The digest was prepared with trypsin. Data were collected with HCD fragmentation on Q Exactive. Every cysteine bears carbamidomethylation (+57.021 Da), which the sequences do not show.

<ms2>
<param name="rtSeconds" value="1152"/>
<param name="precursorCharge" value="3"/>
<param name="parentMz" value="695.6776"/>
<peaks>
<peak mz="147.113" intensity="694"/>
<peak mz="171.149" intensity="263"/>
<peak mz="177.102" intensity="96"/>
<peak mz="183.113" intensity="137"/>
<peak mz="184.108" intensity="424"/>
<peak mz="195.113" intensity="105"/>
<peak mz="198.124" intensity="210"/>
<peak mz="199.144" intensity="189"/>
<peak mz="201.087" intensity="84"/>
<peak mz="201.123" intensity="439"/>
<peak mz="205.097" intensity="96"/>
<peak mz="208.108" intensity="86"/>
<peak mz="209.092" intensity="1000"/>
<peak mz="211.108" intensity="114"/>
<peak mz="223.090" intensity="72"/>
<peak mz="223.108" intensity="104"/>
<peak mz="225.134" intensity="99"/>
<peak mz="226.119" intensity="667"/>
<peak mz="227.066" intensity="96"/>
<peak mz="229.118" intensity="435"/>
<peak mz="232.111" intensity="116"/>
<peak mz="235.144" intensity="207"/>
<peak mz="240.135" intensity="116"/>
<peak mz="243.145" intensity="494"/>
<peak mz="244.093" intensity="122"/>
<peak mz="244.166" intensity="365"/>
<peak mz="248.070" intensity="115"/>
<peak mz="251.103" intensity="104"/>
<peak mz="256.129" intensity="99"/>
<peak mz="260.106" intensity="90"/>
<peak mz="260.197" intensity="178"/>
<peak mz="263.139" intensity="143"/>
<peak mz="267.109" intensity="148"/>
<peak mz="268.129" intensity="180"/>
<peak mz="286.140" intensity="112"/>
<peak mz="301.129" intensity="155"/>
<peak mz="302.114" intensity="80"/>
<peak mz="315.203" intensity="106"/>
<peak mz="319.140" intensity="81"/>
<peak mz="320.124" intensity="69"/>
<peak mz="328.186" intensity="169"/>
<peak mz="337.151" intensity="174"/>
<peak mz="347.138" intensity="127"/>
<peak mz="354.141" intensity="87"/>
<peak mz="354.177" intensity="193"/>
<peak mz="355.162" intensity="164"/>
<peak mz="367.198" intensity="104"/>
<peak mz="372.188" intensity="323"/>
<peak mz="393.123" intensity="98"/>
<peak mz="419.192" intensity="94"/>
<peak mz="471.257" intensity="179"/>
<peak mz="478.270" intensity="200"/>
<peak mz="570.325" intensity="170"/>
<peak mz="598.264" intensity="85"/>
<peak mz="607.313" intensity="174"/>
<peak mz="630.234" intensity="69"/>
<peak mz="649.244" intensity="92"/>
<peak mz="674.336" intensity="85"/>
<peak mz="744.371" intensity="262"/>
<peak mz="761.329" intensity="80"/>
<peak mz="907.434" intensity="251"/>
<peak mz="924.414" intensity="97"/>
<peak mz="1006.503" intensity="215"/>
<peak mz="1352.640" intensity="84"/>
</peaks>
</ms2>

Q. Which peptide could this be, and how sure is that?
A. NKEVVYSCVVYHESMIK, 99%

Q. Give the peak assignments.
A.
- y_1, 147.113
- b_2-NH3, 226.119
- b_2, 243.145
- b_3, 372.188
- y_6, 744.371
- y_7, 907.434
- y_8, 1006.503
- y_4, 478.270
- b_3-H2O, 354.177
- b_4, 471.257
- y_2, 260.197
- y_5, 607.313
- b_5, 570.325
- int(EVV), 328.186
- b_3-NH3, 355.162
- int(SCV), 347.138
- b_6^2+, 367.198
- b_2-H2O, 225.134
- int(HES), 354.141
- y_11, 1352.640

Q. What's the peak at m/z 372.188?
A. That's b_3 at m/z 372.188, in other words the first 3 residues (NKE), charge 1+.